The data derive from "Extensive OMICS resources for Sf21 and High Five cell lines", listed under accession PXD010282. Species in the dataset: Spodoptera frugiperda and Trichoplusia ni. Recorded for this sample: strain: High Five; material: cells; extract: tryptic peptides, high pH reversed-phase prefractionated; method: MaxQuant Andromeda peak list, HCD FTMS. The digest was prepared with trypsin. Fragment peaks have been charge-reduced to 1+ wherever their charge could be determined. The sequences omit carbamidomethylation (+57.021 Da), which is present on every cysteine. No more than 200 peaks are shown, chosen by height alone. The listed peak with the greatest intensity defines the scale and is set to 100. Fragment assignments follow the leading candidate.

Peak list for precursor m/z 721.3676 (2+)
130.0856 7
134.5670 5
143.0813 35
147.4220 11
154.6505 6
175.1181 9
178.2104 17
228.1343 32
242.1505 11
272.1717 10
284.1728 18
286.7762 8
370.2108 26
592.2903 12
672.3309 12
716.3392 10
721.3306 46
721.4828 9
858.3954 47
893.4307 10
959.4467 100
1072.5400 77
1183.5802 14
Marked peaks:
| m/z | ion |
|---|---|
| 130.0856 | y1-NH3 |
| 143.0813 | b1 |
| 228.1343 | internal VQ |
| 242.1505 | b2 |
| 284.1728 | y2 |
| 370.2108 | b3 |
| 592.2903 | y11-NH3(2+) |
| 672.3309 | y6 |
| 858.3954 | y8 |
| 959.4467 | y9 |
| 1072.5400 | y10 |
| 1183.5802 | y11-NH3 |
Putative peptide: [+43.0058]-VVQLTGETATDHK
Conf.: fairly high, 85%
Molecular formula: C60H100N18O23 | Precursor mass error: -0.2 ppm | Intensity explained: 74% | Cleavages seen: 7 of 12 | Measured neutral mass: 1440.721 Da